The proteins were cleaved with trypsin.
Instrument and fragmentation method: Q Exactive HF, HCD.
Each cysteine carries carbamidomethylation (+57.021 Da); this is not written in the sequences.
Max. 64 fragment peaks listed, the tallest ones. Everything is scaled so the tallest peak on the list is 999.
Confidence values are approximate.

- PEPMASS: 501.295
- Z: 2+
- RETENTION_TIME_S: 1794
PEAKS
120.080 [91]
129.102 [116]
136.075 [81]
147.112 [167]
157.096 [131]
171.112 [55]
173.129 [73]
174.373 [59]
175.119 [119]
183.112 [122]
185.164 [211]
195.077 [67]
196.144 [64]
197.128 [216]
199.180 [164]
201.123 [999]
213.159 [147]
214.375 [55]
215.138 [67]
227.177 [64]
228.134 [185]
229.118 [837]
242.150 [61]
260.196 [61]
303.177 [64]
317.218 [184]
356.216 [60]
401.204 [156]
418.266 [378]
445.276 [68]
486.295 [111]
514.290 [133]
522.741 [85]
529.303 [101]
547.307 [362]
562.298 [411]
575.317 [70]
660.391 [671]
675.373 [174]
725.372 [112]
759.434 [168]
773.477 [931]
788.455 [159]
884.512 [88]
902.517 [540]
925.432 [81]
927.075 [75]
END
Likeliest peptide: VEILETGIK - 99%
Formula: C45H80N10O15
Share of listed intensity explained: 63%
Backbone bonds with an ion: 8 of 8
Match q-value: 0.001
Precursor neutral mass: 1000.575 Da
Residues whose order the peaks leave open: none
Annotation:
* 201.12 = a2
* 773.48 = y7
* 229.12 = b2
* 660.39 = y6
* 902.52 = y8
* 418.27 = y4
* 547.31 = y5
* 317.22 = y3
* 147.11 = y1
* 199.18 = internal IL-CO
* 401.20 = internal LETG
* 129.10 = y1-H2O
* 529.30 = y5-H2O
* 884.51 = y8-H2O
* 227.18 = internal IL
* 260.20 = y2
* 356.22 = internal EIL
* 171.11 = internal GI